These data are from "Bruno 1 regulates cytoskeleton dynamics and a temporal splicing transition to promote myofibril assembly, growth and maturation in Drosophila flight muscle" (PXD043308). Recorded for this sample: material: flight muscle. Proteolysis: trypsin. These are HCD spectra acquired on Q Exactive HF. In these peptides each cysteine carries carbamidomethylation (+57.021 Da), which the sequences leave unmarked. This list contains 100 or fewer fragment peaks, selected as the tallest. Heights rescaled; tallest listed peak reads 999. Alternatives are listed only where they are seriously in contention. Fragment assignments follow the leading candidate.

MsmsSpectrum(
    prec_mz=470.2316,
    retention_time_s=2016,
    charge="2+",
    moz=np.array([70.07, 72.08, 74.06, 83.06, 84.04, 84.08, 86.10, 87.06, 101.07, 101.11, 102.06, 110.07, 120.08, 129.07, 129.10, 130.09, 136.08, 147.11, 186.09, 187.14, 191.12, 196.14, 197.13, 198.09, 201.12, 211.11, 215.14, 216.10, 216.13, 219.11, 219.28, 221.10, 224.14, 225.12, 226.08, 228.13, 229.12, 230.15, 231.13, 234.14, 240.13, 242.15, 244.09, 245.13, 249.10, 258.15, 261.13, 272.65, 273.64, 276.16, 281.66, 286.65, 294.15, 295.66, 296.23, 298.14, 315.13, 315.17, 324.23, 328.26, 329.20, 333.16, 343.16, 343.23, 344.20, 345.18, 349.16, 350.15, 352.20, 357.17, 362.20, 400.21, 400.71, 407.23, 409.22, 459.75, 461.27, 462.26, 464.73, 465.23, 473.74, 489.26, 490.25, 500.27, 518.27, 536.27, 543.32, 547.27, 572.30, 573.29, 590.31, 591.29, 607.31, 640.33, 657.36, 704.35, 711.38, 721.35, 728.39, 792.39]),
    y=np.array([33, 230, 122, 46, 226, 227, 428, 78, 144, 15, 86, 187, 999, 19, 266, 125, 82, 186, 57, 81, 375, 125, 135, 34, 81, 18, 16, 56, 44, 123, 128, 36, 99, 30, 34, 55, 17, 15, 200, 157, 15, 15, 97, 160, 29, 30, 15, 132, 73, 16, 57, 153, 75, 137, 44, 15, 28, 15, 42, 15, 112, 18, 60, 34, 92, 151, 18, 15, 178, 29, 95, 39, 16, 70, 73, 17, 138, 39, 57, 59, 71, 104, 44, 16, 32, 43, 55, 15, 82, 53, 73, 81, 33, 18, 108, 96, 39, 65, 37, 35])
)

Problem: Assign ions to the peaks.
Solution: 84.04: immonium E-H2O | 84.08: immonium K-NH3 | 86.10: immonium L/I | 87.06: immonium N | 101.11: immonium K | 102.06: immonium E | 120.08: immonium F | 129.10: y1-H2O | 130.09: y1-NH3 | 147.11: y1 | 191.12: a2 | 219.11: b2 | 230.15: y2-CH4SO | 294.15: y2 | 315.13: internal NAE | 333.16: b3 | 343.23: y3-CH4SO | 407.23: y3 | 536.27: y4 | 543.32: y5-CH4SO | 607.31: y5 | 657.36: y6-CH4SO | 721.35: y6 | 728.39: y7-CH4SO | 792.39: y7

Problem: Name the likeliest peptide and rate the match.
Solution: {"FANAELM(+15.99)K": "good"}